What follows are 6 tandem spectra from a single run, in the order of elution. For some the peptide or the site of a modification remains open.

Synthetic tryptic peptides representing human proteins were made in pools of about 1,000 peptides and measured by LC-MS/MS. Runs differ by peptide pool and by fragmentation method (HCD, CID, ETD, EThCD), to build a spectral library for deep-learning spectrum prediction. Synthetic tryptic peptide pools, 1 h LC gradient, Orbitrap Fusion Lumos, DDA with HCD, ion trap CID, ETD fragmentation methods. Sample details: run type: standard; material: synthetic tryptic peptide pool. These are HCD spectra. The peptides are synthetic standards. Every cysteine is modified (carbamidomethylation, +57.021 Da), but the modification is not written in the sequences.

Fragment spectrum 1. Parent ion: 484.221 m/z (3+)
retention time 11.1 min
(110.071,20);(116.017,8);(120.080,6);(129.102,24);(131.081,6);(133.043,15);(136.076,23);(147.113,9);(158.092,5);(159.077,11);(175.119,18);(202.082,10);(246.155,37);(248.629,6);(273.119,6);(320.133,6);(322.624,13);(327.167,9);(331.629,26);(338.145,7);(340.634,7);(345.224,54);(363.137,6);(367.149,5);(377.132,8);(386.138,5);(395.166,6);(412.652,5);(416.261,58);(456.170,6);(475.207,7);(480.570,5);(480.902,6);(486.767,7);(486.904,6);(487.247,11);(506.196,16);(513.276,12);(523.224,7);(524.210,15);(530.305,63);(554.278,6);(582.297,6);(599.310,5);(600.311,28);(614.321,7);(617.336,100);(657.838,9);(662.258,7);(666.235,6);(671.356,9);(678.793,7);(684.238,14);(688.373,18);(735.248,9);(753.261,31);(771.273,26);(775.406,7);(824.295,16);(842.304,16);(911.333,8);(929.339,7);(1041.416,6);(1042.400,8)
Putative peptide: no confident match

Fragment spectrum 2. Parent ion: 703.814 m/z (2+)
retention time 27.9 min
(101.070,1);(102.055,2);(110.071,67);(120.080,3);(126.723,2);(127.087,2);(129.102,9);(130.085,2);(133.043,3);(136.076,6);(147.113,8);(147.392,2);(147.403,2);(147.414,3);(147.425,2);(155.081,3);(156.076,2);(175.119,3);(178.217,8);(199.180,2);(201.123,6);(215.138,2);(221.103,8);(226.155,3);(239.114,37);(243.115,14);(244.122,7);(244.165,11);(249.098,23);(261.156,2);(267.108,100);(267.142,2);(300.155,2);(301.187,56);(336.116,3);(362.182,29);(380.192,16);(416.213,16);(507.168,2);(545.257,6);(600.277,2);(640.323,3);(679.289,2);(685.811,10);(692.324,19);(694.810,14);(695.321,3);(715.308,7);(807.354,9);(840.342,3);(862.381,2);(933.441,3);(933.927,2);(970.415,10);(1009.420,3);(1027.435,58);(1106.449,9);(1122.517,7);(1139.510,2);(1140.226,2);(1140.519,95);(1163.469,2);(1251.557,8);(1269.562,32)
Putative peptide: no confident match

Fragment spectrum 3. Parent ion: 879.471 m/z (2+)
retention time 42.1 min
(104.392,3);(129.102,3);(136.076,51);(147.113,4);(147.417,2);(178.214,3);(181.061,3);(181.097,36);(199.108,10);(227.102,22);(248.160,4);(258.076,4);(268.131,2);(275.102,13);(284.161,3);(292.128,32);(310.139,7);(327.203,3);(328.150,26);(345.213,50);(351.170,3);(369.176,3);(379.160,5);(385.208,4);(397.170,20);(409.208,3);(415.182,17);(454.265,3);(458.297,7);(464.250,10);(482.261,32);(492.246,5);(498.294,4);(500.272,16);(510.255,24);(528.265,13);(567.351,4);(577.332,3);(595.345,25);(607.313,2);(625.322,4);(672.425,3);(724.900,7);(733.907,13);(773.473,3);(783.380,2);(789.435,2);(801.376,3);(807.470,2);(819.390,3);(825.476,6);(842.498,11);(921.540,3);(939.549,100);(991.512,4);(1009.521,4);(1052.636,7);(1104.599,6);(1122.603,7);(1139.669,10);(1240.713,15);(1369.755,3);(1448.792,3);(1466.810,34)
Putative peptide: unknown

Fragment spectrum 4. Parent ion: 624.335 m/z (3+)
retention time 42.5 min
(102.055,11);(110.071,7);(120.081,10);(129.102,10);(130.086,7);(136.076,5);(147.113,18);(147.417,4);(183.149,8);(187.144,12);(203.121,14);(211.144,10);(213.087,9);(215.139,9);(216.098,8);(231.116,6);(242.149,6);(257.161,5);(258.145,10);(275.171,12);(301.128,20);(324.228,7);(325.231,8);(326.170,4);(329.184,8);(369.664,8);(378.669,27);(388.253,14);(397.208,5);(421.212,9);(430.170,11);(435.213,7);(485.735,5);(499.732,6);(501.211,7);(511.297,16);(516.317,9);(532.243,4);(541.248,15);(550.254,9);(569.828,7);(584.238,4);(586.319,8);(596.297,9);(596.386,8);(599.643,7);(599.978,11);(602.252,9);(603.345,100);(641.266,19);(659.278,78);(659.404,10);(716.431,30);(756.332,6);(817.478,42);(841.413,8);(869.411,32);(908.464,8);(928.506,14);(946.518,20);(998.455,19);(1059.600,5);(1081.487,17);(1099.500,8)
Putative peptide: no peptide assigned

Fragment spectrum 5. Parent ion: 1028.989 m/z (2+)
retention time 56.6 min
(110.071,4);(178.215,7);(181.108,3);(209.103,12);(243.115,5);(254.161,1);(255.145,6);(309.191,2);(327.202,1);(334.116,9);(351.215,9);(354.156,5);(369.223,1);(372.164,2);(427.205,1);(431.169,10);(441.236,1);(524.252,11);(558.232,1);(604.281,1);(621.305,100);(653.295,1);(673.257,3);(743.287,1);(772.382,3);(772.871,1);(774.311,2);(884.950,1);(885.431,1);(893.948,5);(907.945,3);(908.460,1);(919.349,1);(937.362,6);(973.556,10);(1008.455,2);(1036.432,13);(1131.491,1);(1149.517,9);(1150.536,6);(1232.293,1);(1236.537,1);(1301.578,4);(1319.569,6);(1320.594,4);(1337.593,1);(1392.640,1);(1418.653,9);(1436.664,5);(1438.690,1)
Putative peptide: no confident match

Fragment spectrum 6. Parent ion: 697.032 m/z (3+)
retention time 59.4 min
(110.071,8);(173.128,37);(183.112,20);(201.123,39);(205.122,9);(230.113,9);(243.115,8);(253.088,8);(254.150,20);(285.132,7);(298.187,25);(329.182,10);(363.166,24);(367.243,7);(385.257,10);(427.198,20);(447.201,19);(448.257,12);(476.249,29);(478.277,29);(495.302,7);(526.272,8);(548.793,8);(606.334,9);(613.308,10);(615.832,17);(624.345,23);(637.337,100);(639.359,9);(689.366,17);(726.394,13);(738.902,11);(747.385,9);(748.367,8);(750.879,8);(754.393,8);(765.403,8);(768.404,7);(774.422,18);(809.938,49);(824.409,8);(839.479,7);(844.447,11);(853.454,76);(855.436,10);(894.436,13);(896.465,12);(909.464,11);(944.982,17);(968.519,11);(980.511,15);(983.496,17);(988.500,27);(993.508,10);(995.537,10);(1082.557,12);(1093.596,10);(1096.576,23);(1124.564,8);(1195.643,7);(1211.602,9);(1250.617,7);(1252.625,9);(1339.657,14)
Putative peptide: unknown